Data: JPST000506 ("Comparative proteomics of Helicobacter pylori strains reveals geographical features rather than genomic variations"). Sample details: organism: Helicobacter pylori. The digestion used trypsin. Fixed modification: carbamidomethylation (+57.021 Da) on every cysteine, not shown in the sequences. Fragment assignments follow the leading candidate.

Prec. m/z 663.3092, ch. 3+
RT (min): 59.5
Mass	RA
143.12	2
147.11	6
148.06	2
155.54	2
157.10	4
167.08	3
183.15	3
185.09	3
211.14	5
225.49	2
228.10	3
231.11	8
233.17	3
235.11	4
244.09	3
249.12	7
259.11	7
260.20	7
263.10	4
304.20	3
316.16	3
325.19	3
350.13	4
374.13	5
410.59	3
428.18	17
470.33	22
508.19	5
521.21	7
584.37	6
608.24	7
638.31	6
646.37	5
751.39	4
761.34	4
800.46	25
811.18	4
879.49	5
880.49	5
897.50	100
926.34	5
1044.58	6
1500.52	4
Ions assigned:
m/z 147.11: y1
m/z 260.20: y2
m/z 470.33: y4
m/z 584.37: y5
m/z 800.46: y7
m/z 897.50: y8
m/z 1044.58: y9
m/z 638.31: y11++
m/z 879.49: y8-H2O
m/z 880.49: y8-NH3
m/z 259.11: b2-H2O
m/z 374.13: b3-H2O
m/z 521.21: b4-H2O
m/z 608.24: b5-H2O
m/z 926.34: b8-H2O
m/z 249.12: a2
m/z 157.10: PS-CO internal
m/z 167.08: PS-H2O internal
m/z 183.15: PL-CO internal
m/z 185.09: PS internal
m/z 211.14: PL internal
m/z 235.11: FS internal
m/z 244.09: EN internal
m/z 263.10: FD internal
m/z 325.19: NPL internal
m/z 350.13: DFS internal
m/z 428.18: PSEN internal
Sequence: EFDFSSCAFPSENPLLK, probability 0.99
Formula: C90H130N20O29S
Monoisotopic mass: 1986.9033 Da
Matched intensity: 83%
Organism: Helicobacter pylori
Neutral mass: 1986.906 Da
Order not shown by the fragments: E1-S6, C7-A8, S11-E12, P14-L15